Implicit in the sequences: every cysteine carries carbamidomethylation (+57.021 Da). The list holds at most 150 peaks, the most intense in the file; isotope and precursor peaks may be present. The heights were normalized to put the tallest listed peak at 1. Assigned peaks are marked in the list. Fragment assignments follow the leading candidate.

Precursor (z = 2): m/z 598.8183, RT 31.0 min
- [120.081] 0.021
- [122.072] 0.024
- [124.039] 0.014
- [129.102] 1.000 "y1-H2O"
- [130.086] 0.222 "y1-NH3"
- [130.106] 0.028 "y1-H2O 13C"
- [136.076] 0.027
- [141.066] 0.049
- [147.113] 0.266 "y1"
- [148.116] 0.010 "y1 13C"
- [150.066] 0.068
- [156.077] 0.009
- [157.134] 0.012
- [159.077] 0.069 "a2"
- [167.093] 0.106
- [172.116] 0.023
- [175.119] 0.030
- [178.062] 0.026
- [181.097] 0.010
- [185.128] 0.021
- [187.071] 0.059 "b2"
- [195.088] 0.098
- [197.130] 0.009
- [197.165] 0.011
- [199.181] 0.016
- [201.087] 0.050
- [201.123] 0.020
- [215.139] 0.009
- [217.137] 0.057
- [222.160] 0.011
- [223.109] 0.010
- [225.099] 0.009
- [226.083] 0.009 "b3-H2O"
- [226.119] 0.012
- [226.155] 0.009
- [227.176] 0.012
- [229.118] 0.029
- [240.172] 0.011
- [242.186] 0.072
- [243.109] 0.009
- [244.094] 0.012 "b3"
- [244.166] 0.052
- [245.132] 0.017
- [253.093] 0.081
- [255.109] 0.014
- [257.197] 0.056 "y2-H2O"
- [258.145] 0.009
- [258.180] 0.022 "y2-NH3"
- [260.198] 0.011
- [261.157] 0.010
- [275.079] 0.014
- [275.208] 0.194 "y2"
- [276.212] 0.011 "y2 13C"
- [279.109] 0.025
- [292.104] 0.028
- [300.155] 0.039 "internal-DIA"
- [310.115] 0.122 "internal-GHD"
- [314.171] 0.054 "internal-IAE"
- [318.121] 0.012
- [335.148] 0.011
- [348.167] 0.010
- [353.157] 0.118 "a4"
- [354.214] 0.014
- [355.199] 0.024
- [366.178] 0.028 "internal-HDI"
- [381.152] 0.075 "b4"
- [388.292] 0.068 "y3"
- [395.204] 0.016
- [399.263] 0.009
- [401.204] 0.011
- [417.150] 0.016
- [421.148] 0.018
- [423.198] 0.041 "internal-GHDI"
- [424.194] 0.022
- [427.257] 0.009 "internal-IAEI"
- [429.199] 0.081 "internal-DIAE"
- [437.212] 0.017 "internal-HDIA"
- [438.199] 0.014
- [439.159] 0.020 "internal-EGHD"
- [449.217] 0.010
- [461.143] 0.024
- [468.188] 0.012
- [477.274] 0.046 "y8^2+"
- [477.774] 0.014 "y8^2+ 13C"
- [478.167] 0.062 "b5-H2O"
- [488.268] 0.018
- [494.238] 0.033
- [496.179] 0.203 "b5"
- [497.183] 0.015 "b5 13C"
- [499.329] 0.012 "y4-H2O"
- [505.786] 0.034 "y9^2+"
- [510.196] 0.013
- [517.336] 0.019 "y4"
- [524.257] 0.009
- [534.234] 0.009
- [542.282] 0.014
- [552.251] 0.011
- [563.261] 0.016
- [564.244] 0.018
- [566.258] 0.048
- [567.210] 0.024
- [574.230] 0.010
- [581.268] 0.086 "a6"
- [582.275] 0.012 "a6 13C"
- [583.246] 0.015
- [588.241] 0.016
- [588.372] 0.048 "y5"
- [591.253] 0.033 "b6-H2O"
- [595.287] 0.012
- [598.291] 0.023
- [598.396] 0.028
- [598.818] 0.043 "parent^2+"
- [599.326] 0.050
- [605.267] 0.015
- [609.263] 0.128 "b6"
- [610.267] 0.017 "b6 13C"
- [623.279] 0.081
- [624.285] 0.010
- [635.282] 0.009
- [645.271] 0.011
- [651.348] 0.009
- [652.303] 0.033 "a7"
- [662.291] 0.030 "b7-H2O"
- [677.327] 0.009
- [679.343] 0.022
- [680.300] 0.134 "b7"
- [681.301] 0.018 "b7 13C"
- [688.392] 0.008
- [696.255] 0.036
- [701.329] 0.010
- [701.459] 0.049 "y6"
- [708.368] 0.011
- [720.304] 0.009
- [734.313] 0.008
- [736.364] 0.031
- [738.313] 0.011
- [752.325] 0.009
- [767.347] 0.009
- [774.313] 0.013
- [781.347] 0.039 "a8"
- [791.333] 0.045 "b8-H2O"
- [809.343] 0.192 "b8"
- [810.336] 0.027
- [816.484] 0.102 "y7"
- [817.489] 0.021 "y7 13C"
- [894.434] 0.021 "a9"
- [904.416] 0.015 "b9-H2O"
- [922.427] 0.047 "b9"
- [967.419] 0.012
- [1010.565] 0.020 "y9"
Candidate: GEGHDIAEIKK (prob. 0.99)
Modifications: none; Elemental formula: C51H85N15O18; Share of listed intensity explained: 66%; Bond coverage: 9 of 10; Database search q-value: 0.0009; Protein: Glycine reductase complex protein GrdC (grdC, Q73R51); Position in protein: 141-151; Precursor neutral mass: 1195.622 Da

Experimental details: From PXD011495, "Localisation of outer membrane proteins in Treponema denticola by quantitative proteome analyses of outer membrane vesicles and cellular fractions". Sample species: Treponema denticola ATCC 35405. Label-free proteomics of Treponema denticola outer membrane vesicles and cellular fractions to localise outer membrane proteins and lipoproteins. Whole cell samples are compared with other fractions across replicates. Experimental condition: strain: ATCC 35405. Proteins were cut into peptides with trypsin. Fragment spectra were generated by HCD and measured on Q Exactive.